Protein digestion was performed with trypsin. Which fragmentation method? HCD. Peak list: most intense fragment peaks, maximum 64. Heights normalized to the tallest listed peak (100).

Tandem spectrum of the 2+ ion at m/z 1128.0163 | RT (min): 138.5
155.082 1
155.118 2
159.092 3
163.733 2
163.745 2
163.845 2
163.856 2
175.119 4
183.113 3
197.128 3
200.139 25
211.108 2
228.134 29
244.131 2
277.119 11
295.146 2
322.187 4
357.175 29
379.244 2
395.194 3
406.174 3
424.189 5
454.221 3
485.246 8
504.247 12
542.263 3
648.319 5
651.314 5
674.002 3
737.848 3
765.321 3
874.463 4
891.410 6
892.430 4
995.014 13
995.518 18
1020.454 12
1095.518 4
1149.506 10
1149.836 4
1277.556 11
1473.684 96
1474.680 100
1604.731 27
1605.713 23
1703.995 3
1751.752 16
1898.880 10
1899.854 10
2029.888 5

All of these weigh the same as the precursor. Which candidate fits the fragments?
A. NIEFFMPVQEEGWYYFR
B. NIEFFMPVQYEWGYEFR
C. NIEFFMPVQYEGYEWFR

NIEFFMPVQEEGWYYFR, listed as A.

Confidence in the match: 99%
Fragment annotation: {"Imm-W": 159.092, "y1": 175.119, "int PV": 197.128, "a2": 200.139, "b2-NH3": 211.108, "b2": 228.134, "int EF": 277.119, "int FF": 295.146, "y2": 322.187, "b3": 357.175, "int EFF-H2O": 406.174, "int EFF": 424.189, "y3": 485.246, "b4": 504.247, "y4": 648.319, "b5": 651.314, "b6-NH3": 765.321, "y6": 891.410, "y7": 1020.454, "y8": 1149.506, "y9": 1277.556, "y11": 1473.684, "y11 13C": 1474.680, "y12": 1604.731, "y14": 1898.880}